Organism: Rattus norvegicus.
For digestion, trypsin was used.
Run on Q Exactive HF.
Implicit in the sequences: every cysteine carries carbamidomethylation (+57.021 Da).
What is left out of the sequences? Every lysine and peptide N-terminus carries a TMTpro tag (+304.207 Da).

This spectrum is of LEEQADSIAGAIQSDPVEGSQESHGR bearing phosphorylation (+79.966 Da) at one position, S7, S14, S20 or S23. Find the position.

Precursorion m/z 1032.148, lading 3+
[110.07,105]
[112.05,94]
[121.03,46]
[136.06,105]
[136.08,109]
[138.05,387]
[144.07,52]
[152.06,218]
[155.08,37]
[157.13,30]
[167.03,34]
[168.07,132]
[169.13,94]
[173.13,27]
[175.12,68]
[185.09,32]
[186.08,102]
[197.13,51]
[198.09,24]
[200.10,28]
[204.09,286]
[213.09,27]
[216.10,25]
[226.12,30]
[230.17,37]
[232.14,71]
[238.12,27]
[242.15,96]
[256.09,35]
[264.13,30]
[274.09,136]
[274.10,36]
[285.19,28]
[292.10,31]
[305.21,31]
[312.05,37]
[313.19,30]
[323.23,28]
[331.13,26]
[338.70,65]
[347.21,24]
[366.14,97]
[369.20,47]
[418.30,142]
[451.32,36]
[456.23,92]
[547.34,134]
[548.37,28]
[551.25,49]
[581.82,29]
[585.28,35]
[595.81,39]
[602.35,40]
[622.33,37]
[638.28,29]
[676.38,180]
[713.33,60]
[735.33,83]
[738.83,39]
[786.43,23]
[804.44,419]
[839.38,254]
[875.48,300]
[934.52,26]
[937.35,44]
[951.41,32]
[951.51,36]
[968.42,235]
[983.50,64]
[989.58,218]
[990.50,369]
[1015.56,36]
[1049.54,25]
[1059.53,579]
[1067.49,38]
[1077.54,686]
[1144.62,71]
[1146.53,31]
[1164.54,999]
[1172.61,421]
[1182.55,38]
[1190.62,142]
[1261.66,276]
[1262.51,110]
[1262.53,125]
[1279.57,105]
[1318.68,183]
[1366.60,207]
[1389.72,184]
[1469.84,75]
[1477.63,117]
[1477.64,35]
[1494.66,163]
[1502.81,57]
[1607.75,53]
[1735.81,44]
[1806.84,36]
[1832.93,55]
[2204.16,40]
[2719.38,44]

S20 is the site: LEEQADSIAGAIQSDPVEGS[Phospho]QESHGR. Modification at S20 explains y4 at 456.23, y5 at 585.28 and y6 at 713.33; modification at S23 does not. Fits S20, not S14: y8 at 937.35, y11 at 1262.51 and b15 at 1832.93. The evidence from b7 at 1077.54, b9 at 1261.66 and b11 at 1389.72 fits S20 and not S7.

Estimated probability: 99%
Assignments: {"y11-H3PO4": 1164.54, "b7": 1077.54, "b7-H2O": 1059.53, "b8-H2O": 1172.61, "b4": 804.44, "b6": 990.50, "b5": 875.48, "b9": 1261.66, "y8-H3PO4": 839.38, "y9-H3PO4": 968.42, "y13-H3PO4": 1366.60, "b11": 1389.72, "b10": 1318.68, "b3": 676.38, "y14-H3PO4": 1494.66, "b8": 1190.62, "b1": 418.30, "b2": 547.34, "y11": 1262.51, "y12-H3PO4": 1279.57, "immonium H": 110.07, "IQ internal": 242.15, "PV-CO internal": 169.13, "y4": 456.23, "y2": 232.14, "y1": 175.12, "y6": 713.33, "b12": 1502.81, "b15": 1832.93, "y15-H3PO4": 1607.75, "PV internal": 197.13, "y3": 369.20, "y8": 937.35, "y17-H3PO4": 1735.81, "y10-H3PO4": 1067.49, "ADS internal": 274.10, "y18-H3PO4": 1806.84, "y5": 585.28, "ADS-H2O internal": 256.09, "DP-CO internal": 185.09, "tag ion": 305.21, "AIQ internal": 313.19, "QA internal": 200.10, "DP internal": 213.09, "QSD internal": 331.13, "QS internal": 216.10, "a7": 1049.54, "QS-H2O internal": 198.09, "b4-H2O": 786.43}